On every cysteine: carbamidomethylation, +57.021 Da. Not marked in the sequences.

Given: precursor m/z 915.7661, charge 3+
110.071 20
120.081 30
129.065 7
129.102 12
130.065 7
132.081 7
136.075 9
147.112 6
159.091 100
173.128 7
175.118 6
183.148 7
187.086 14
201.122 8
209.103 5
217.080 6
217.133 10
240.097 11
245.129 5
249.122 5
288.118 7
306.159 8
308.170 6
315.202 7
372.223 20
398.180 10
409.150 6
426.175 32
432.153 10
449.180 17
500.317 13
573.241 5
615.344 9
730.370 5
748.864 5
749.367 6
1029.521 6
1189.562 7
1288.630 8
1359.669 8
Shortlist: {"[Gln->pyro-Glu]-QQWFDLFSDVHAVCLWDDKGPAK": "firm, 99%"}
Modified residues: cyclisation to pyroglutamate on the N-terminus
Molecular formula: C127H177N31O36S
Error: +2.6 ppm
From protein: Cullin-5 (CUL5, Q93034)
Species: Homo sapiens
Precursor neutral mass: 2744.276 Da
Order not shown by the fragments: Q1-Q2, D5-V10, C14-W16, P21-A22
Marked peaks:
110.071 20 immonium H
120.081 30 immonium F
129.065 7 ?
129.102 12 y1-H2O
130.065 7 ?
132.081 7 ?
136.075 9 ?
147.112 6 y1
159.091 100 immonium W
173.128 7 ?
175.118 6 ?
183.148 7 ?
187.086 14 ?
201.122 8 y2-NH3
209.103 5 HA internal
217.080 6 ?
217.133 10 ?
240.097 11 b2
245.129 5 ?
249.122 5 ?
288.118 7 ?
306.159 8 ?
308.170 6 VHA internal
315.202 7 y3
372.223 20 y4
398.180 10 a3
409.150 6 b3-NH3
426.175 32 b3
432.153 10 ?
449.180 17 WFD internal
500.317 13 y5
573.241 5 b4
615.344 9 y6
730.370 5 y7
748.864 5 y13++
749.367 6 y13++ isotope
1029.521 6 ?
1189.562 7 y10
1288.630 8 y11
1359.669 8 y12

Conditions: Source organism: Homo sapiens. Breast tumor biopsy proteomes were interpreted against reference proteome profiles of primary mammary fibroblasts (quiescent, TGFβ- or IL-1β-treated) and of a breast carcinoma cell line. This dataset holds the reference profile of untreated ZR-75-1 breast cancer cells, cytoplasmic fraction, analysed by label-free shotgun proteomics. The sample: strain: ZR-75-1; material: cultured breast cancer cells; health: breast carcinoma cell line; method: label-free LC-MS/MS, Q Exactive. Cleavage enzyme: trypsin. Which fragmentation method? HCD.